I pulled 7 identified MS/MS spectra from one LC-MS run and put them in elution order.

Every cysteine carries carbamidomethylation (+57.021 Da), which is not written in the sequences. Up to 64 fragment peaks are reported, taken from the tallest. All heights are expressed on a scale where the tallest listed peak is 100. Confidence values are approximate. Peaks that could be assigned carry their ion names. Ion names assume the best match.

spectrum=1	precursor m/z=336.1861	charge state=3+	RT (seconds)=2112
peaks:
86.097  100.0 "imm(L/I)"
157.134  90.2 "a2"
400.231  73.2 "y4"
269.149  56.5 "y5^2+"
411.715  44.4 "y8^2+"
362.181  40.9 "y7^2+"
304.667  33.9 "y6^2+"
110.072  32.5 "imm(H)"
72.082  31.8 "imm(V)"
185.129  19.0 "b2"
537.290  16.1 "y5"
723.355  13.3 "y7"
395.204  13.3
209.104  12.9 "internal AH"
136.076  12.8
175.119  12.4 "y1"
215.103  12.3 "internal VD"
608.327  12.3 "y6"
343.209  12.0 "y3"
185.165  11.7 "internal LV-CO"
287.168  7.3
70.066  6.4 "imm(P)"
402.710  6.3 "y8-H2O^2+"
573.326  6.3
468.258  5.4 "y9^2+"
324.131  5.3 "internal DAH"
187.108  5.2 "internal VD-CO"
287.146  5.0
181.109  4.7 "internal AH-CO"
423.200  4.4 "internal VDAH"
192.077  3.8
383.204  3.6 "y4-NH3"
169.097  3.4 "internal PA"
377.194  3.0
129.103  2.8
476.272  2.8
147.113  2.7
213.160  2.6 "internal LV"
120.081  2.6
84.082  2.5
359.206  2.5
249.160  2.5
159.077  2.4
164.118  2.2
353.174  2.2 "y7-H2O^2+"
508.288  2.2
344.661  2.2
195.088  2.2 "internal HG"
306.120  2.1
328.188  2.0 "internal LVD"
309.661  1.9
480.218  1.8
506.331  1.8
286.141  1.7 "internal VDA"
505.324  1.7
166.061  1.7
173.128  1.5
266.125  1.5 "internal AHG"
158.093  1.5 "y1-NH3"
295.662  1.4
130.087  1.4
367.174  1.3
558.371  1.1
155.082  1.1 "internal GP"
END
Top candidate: ALVDAHGPAR [99%]
Formula: C43H71N15O13; Error: +0.9 ppm; Bond coverage: 8 of 9; Residues the ladder does not order: P8-A9

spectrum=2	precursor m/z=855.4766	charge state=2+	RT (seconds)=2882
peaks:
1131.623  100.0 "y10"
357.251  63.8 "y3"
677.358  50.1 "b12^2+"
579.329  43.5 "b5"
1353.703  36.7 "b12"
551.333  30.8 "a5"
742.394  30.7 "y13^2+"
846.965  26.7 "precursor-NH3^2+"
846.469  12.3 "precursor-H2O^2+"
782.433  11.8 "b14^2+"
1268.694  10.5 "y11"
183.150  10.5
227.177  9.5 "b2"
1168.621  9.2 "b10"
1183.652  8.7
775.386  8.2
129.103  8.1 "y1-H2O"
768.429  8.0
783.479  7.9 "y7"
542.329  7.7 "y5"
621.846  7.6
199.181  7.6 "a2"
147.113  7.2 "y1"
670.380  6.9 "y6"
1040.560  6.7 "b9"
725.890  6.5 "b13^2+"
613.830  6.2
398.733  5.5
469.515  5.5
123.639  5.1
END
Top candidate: ILSQHPNHLQGQPIK [99%]
Formula: C76H124N24O21; Error: +0.8 ppm; Bond coverage: 9 of 14; Residues the ladder does not order: S3-Q4, P6-H8, G11-Q12

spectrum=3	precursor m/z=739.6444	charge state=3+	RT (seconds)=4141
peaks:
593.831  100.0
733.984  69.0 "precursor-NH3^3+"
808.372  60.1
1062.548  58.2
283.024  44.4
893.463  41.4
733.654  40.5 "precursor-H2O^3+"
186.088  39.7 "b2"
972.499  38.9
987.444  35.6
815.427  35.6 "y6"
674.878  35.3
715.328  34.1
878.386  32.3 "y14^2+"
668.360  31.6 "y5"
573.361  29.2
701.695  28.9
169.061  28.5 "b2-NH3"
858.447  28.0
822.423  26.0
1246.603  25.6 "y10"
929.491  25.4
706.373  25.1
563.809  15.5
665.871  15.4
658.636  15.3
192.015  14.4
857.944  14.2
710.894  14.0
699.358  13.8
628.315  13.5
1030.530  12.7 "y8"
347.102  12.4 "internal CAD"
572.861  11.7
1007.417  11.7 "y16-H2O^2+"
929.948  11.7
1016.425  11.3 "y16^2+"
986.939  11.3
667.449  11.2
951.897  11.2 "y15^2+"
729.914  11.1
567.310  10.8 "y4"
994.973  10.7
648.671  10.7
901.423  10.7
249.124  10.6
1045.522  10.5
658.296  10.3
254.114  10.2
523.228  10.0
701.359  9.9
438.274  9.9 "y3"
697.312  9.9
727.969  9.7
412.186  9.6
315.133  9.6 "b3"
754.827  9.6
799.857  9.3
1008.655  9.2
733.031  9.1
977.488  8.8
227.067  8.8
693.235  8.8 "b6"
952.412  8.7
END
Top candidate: GQEM[+15.9949]CADYSENTFTEYKK [99%]
Formula: C93H137N23O36S2; Error: +3.4 ppm; Bond coverage: 10 of 17; Residues the ladder does not order: G1-Q2, C5-A6, D7-Y8, S9-E10, N11-T12, Y16-K18

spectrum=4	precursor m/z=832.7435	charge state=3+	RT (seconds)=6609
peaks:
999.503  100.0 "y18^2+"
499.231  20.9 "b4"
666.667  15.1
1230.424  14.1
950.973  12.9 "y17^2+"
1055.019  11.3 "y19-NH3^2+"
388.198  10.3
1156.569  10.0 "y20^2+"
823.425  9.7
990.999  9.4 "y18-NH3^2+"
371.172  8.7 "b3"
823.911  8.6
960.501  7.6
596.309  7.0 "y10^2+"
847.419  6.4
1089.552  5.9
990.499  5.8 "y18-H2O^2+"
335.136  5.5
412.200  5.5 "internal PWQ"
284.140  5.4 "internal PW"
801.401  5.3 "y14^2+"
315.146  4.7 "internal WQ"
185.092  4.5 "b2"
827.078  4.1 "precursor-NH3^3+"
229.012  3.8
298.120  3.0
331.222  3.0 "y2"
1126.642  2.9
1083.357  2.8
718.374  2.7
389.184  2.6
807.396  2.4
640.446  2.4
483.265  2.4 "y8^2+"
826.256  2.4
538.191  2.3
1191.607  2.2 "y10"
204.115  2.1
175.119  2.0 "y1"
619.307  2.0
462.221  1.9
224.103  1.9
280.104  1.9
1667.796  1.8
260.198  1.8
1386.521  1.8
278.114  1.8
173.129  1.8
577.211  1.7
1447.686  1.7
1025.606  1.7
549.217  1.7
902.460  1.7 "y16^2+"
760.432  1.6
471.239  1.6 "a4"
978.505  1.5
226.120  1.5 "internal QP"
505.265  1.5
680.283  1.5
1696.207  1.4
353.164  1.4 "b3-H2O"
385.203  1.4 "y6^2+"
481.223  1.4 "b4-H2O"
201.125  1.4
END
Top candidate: SPWQPPTTPSPEPEPVPEPDRR [99%]
Formula: C111H166N30O36; Error: +0.2 ppm; Bond coverage: 11 of 21; Residues the ladder does not order: S1-P2, P9-E12, P13-E14, P15-V16, P17-D20

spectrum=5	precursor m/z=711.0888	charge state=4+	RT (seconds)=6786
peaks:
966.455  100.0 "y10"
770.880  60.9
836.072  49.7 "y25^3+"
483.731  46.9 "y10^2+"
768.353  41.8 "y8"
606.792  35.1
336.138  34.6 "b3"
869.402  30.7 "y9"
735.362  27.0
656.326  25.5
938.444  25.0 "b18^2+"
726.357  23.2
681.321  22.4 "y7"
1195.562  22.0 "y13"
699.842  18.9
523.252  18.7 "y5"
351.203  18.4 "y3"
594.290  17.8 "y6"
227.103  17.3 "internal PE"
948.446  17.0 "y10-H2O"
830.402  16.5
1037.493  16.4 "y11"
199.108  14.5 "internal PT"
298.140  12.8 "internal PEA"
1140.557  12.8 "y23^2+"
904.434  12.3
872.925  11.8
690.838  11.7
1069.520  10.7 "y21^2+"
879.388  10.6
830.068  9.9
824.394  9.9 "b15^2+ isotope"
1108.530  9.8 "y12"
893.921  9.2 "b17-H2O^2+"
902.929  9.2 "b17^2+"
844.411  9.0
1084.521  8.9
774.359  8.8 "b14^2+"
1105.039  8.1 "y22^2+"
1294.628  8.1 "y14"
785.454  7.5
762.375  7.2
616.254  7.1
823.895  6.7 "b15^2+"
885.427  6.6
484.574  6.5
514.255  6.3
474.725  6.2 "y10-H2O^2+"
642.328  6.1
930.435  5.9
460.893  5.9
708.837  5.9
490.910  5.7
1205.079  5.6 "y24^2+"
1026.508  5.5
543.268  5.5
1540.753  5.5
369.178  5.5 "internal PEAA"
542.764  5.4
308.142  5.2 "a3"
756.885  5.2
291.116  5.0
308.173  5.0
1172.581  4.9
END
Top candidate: MGFPEAASSFRTHQVSAAPTSSAGDGFK [99%]
Formula: C123H185N35O41S; Error: +2.6 ppm; Bond coverage: 16 of 27; Residues the ladder does not order: M1-F3, S8-Q14, G24-D25, G26-K28

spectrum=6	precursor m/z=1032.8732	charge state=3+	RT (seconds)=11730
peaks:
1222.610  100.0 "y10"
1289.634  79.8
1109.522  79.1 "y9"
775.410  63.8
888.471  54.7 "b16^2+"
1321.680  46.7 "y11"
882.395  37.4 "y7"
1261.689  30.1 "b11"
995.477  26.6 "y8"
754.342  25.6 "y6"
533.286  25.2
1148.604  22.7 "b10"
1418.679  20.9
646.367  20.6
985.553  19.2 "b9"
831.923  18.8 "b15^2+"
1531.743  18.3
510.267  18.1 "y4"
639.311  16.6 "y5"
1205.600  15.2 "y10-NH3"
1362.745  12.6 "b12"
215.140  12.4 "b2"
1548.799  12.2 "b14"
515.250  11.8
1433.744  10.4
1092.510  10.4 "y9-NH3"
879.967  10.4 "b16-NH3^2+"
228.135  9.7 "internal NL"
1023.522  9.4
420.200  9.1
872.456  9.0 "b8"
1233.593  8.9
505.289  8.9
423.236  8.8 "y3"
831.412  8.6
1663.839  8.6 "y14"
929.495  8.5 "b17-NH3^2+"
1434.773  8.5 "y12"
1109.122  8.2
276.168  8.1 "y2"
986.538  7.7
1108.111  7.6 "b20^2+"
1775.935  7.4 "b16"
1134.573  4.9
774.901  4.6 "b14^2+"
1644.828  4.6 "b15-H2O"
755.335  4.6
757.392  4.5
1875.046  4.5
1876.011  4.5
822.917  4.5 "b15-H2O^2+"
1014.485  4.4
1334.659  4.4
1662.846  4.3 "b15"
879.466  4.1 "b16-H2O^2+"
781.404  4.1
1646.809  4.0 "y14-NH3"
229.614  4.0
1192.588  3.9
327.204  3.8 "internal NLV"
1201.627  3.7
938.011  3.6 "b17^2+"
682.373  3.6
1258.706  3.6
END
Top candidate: TIATSQNRIYLTADNLVLNLQDESFTR [99%]
Formula: C134H218N38O46; Error: +2.9 ppm; Bond coverage: 19 of 26; Residues the ladder does not order: T1-I2, A3-R8, T26-R27

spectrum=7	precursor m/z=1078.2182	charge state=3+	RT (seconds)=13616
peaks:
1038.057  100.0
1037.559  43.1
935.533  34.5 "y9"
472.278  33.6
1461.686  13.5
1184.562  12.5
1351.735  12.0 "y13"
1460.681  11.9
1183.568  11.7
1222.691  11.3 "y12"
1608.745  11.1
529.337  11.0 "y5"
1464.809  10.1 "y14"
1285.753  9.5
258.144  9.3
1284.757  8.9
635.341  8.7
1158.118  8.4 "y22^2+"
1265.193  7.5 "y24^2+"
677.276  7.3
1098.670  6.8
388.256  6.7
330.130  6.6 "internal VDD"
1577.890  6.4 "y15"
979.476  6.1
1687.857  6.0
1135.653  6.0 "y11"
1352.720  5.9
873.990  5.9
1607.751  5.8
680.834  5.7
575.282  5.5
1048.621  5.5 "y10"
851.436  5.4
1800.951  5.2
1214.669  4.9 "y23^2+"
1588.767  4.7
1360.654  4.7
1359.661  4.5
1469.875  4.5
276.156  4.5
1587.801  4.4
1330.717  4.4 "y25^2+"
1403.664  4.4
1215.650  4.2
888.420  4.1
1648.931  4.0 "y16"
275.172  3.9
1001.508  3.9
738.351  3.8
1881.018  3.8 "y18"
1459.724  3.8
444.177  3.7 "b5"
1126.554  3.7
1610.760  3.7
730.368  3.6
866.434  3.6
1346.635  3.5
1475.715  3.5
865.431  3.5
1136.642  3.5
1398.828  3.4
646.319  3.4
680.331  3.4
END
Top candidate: GGVDDEMTLSAYITMALLESSLPATHPVVSK [90%]
Formula: C141H230N34O48S2; Error: +8.8 ppm; Bond coverage: 15 of 30; Residues the ladder does not order: G1-D5, S10-I13, T14-M15, P23-H26, P27-K31

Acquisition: Organism(s): Mus musculus. The study asks how the mRNA-binding protein CLUH organises mitochondrial metabolism in liver cells in response to nutrients. Label-free proteomics compared primary hepatocytes from liver-specific Cluh knockout mice and wild-type littermates, under basal glucose-rich medium and after 2 h of HBSS starvation. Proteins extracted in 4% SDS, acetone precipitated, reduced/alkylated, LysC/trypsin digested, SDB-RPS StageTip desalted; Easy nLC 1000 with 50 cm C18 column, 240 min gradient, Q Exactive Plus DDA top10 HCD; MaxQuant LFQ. Conditions of this sample: material: primary hepatocytes; genotype: liver-specific Cluh knockout. Proteins were cut into peptides with trypsin. Ion dissociation was performed by HCD.